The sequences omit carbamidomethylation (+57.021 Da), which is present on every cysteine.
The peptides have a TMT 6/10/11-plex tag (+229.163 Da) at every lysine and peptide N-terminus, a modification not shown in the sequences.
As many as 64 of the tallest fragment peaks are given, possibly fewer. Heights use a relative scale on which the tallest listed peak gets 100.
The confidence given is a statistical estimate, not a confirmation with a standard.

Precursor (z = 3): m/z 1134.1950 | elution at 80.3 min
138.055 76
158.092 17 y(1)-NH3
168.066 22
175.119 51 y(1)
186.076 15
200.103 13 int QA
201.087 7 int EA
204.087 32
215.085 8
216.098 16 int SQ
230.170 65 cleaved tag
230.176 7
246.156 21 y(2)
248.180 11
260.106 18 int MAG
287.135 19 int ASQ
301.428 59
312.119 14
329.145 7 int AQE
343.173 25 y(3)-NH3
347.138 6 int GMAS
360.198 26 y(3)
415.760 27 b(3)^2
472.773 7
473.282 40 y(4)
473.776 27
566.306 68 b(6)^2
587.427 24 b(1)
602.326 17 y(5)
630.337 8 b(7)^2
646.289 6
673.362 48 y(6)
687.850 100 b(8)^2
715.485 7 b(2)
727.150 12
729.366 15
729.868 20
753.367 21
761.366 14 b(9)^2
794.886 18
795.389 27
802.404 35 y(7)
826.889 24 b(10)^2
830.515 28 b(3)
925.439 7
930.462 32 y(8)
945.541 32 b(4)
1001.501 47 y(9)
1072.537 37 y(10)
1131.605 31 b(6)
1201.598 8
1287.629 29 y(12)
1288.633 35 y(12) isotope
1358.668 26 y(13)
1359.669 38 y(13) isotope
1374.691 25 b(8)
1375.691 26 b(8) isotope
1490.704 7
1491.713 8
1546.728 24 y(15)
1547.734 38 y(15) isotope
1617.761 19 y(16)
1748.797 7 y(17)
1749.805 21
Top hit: KQDDADQDM[Oxidation]MMAGMASQAAQEAELNAR (confidence 0.55) / KQDDADQDMM[Oxidation]MAGMASQAAQEAELNAR (confidence 0.45)
The site of the modification is ambiguous.

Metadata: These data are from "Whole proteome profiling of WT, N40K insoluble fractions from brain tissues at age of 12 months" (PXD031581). This one is from Mus musculus. Sample conditions: run type: fraction series; material: hippocampus; time: 12 months of age; extract: RIPA-insoluble fraction (8 M urea, 2% SDS); tmt mix: wild type and N40K transgenic; fraction: 30. The protease used was trypsin. Spectra were acquired by HCD fragmentation; the instrument was Q Exactive HF.